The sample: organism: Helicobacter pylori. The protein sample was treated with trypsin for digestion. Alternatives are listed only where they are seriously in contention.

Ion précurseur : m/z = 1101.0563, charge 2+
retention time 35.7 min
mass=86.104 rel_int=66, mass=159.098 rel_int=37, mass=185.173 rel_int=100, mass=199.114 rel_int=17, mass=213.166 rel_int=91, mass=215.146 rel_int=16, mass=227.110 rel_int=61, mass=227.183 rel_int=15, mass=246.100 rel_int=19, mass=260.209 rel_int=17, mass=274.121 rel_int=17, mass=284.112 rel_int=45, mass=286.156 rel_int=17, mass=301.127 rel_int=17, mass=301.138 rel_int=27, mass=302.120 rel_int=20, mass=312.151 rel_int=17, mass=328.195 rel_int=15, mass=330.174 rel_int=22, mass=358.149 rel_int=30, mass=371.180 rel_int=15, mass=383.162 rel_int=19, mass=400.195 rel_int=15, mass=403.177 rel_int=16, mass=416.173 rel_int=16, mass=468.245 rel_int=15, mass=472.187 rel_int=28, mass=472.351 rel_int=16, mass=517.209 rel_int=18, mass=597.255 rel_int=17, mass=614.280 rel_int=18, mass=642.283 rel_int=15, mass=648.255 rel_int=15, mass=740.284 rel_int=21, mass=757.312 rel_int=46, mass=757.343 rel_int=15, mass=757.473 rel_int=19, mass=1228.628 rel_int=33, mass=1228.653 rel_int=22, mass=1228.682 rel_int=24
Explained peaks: y4 472.351, y7 757.473, y11 1228.653
Top candidate: VLITDWNMPEMNGLDLVIK
Confidence in the match: 60%
Also possible: n/a